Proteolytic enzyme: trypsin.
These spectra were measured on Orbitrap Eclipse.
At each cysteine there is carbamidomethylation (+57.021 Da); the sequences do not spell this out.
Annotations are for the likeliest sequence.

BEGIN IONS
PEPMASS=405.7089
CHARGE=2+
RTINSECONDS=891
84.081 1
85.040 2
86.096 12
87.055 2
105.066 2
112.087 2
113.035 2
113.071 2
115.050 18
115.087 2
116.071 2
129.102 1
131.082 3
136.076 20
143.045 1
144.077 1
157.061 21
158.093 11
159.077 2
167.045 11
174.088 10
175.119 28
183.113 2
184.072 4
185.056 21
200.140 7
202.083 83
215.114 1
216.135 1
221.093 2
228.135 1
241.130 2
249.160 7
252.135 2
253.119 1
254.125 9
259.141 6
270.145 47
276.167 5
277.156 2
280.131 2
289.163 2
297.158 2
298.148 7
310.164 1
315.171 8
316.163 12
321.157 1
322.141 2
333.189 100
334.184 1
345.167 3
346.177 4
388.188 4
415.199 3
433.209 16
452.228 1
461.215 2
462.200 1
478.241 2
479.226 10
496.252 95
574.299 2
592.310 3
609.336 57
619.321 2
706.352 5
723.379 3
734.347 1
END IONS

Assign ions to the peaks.
imm. L/I	86.096
imm. N	87.055
imm. R-NH3	112.087
internal GT-CO	131.082
imm. Y	136.076
y1-NH3	158.093
internal GT	159.077
a2	174.088
y1	175.119
b2-H2O	184.072
b2-NH3	185.056
internal NL-CO	200.140
b2	202.083
internal YG	221.093
internal NL	228.135
internal LY-CO	249.160
y2-NH3	259.141
y2	276.167
internal LY	277.156
b3-H2O	297.158
y3-NH3	316.163
internal YGT	322.141
y3	333.189
y4-H2O	478.241
y4-NH3	479.226
y4	496.252
y5-NH3	592.310
y5	609.336
y6-NH3	706.352
y6	723.379

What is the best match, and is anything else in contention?
SNLYGTR
Assignment confidence: confident, 99%

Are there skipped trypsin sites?
No missed cleavages.